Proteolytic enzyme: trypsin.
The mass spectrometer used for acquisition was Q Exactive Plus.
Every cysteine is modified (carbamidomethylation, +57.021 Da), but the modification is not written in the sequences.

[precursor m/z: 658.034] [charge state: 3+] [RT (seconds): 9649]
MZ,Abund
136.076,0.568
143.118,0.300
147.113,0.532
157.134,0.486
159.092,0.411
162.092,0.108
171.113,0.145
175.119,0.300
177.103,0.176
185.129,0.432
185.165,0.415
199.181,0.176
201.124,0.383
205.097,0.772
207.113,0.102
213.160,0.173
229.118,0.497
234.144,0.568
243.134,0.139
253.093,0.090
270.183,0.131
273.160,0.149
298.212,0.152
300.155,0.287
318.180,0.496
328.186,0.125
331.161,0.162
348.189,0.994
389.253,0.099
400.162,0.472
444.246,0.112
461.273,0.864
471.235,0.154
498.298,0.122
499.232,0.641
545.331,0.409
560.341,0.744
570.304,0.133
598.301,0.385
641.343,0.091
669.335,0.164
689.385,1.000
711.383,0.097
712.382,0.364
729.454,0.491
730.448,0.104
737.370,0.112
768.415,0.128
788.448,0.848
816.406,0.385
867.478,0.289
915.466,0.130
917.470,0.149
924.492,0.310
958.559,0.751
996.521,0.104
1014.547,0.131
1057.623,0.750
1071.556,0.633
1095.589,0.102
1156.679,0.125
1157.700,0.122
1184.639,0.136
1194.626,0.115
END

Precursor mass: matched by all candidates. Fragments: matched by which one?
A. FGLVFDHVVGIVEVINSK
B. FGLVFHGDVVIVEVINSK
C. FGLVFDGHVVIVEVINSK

A, FGLVFDHVVGIVEVINSK. Matches (b and y ions) = 17 for A, 11 for B and 11 for C.

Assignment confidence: 0.99
Labelled peaks: int. GL-CO at 143.118; y1 at 147.113; int. GL at 171.113; a2 at 177.103; int. LV-CO at 185.165; int. VE-CO at 201.124; b2 at 205.097; int. LV at 213.160; int. VE at 229.118; y2 at 234.144; int. DH at 253.093; int. GLV at 270.183; b3 at 318.180; int. VEV at 328.186; y3-NH3 at 331.161; y3 at 348.189; int. FDH at 400.162; y4-NH3 at 444.246; y4 at 461.273; int. VFDH at 499.232; y5 at 560.341; y6 at 689.385; y7 at 788.448; b7 at 816.406; b8 at 915.466; y9 at 958.559; b9-H2O at 996.521; b9 at 1014.547; y10 at 1057.623; b10 at 1071.556; y11 at 1156.679; b11 at 1184.639